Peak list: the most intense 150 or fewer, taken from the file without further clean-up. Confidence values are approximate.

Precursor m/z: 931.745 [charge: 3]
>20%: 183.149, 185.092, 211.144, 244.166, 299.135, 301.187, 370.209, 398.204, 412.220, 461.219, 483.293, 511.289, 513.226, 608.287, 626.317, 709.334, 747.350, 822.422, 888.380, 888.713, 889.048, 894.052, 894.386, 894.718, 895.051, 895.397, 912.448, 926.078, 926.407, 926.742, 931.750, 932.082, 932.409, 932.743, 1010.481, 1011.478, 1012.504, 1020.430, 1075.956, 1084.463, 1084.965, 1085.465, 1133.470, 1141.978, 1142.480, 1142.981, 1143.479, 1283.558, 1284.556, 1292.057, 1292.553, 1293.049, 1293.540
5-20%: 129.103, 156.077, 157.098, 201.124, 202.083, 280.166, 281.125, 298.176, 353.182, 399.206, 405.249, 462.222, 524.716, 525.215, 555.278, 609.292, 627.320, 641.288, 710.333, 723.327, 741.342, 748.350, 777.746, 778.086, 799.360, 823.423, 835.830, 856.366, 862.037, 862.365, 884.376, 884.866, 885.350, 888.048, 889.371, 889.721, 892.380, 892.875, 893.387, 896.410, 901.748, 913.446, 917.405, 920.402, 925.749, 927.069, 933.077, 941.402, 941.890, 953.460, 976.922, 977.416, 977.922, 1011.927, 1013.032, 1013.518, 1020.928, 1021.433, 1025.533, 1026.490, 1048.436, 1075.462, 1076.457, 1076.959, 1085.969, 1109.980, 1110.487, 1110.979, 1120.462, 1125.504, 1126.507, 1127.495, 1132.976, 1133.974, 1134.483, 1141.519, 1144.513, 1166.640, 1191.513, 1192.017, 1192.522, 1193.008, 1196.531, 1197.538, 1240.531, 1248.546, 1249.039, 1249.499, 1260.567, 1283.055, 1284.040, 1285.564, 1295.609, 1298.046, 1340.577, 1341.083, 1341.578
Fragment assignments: no ion series assigned
Ranking: no confident match
Observed mass: 2792.213 Da

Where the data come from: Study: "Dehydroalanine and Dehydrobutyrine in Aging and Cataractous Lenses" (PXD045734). Derived from Homo sapiens. Conditions of this sample: material: lens fiber cells; extract: urea-insoluble fraction. Enzyme: trypsin. Precursors were fragmented using HCD; instrument: Q Exactive.